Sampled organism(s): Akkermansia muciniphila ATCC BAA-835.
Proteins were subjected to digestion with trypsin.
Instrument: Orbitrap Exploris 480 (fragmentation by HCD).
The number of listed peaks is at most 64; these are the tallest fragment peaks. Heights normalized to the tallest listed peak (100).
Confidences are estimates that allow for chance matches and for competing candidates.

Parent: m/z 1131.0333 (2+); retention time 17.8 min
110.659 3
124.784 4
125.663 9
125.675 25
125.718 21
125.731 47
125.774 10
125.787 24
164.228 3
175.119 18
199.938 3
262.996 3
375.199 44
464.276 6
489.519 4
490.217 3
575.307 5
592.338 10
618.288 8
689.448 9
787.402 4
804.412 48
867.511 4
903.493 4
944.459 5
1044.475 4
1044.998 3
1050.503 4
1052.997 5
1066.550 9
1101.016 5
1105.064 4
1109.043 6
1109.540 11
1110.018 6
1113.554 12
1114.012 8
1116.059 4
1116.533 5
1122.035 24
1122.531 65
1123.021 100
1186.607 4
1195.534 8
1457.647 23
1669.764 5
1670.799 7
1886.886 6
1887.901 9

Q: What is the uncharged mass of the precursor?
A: 2260.052 Da; that is (m/z − 1.00728) times 2.

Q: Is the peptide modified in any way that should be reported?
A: No.

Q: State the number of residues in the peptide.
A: Residue count: 19.

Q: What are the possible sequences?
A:
1) RGIHQPDVYPTYSEQDAER, 0.99

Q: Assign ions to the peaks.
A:
175.12 → y_1
375.20 → y_3
464.28 → b_4
490.22 → y_4
575.31 → b_5-NH3
592.34 → b_5
618.29 → y_5
787.40 → b_7-NH3
804.41 → b_7
903.49 → b_8
1044.48 → y_18-NH3^2
1053.00 → y_18^2
1066.55 → b_9
1122.04 → precursor-H2O^2
1122.53 → precursor-NH3^2
1195.53 → y_10
1457.65 → y_12
1669.76 → y_14
1886.89 → b_16
1887.90 → b_16+i

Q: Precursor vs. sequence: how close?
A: Using the theoretical m/z of 1131.0327, one obtains an error of +0.5 ppm.

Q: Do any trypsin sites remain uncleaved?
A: Yes: after R1 (1 in all).